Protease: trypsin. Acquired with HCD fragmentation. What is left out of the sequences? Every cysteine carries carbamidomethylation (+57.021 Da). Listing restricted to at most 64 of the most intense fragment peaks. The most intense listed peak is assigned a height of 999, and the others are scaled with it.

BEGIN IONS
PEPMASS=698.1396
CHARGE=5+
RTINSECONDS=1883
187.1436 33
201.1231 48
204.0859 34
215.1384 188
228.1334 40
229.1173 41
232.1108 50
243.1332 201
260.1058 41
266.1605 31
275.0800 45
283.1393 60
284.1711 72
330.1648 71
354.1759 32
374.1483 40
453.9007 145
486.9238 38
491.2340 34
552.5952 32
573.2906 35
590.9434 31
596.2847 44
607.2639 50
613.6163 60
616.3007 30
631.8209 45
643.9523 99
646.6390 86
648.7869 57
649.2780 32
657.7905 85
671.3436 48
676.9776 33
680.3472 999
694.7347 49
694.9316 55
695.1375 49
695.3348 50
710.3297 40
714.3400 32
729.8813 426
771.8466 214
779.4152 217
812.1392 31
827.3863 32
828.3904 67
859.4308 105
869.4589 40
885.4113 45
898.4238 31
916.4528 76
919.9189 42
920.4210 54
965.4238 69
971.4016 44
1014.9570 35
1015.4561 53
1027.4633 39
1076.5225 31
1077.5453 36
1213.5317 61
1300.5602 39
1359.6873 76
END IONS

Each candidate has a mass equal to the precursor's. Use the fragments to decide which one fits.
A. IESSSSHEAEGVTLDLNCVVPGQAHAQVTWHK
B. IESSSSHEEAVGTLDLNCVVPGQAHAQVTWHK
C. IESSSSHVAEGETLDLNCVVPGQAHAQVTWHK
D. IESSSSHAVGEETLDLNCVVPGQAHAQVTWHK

Candidate C, IESSSSHVAEGETLDLNCVVPGQAHAQVTWHK. b and y ions with a match: 24 for A, 24 for B, 27 for C and 25 for D.

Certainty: 0.99
Peak assignments: 201.12 is int(VT) | 215.14 is a2 | 228.13 is int(LN) | 229.12 is int(LD) | 232.11 is int(CV-CO) | 243.13 is b2 | 260.11 is int(CV) | 266.16 is y2-H2O | 275.08 is int(NC) | 283.14 is int(PGQ) | 284.17 is y2 | 330.16 is b3 | 354.18 is int(PGQA) | 374.15 is int(NCV) | 453.90 is y12³⁺ | 486.92 is y13³⁺ | 491.23 is int(PGQAH) | 573.29 is y15³⁺ | 607.26 is b12²⁺ | 631.82 is y11²⁺ | 648.79 is b13-H2O²⁺ | 657.79 is b13²⁺ | 671.34 is y12-H2O²⁺ | 680.35 is y12²⁺ | 694.73 is p-NH3⁵⁺ | 694.93 is p-NH3⁵⁺ iso1 | 695.14 is p-NH3⁵⁺ iso2 | 695.33 is p-NH3⁵⁺ iso3 | 714.34 is b14²⁺ | 729.88 is y13²⁺ | 771.85 is b15²⁺ | 779.42 is y14²⁺ | 827.39 is b8 | 828.39 is b16²⁺ | 859.43 is y15²⁺ | 869.46 is y7 | 885.41 is b17²⁺ | 898.42 is b9 | 916.45 is y16²⁺ | 965.42 is b18²⁺ | 1014.96 is b19²⁺ | 1015.46 is b19²⁺ iso1 | 1027.46 is b10 | 1077.55 is y9 | 1213.53 is b12 | 1359.69 is y12